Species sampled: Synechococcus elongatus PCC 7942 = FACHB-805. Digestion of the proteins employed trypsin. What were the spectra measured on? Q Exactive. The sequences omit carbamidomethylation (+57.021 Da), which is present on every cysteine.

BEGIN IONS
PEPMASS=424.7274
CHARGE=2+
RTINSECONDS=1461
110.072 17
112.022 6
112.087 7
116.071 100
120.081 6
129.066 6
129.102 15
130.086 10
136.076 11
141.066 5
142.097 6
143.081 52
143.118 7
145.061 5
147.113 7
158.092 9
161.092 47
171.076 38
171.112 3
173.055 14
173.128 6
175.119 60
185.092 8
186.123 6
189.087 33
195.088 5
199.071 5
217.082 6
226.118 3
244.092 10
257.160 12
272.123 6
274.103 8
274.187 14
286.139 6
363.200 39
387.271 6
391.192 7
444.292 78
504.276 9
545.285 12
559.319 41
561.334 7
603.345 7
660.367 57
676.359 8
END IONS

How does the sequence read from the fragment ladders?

Since the precursor at m/z 424.7274 has charge 2+, its neutral mass is 847.440 Da.

y series, read from the C-terminus, beginning at water plus a proton (19.018):
y1 175.119: +156.101 = R
y2 274.187: +99.068 = V
y3 387.271: +113.084 = L/I
y4 444.292: +57.021 = G
y5 559.319: +115.027 = D
y6 660.367: +101.048 = T
From the final y ion to the full peptide (MH+): 188.08 = a gap that fits G + M, or S + T (order open)

Together the steps give [188.08]TDGLVR, with each open stretch written as its mass. Any L could be I.

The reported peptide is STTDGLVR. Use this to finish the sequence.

Gap 188.08 -> ST (188.080)
Total: 847.440 Da calculated, 847.440 Da from the precursor.

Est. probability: 0.99
Fragment matches: y4 (444.292); y1 (175.119); y6 (660.367); a2 (161.092); y5 (559.319); b2-18 (171.076); b2 (189.087); y2 (274.187); internal DG (173.055); y2-17 (257.160); y1-17 (158.092); internal TDG (274.103); R-17 immonium (112.087); internal GL-28 (143.118); internal DGL (286.139); internal TD (217.082); y3 (387.271); b3-18 (272.123); internal DG-28 (145.061); internal TD-18 (199.071); internal GL (171.112)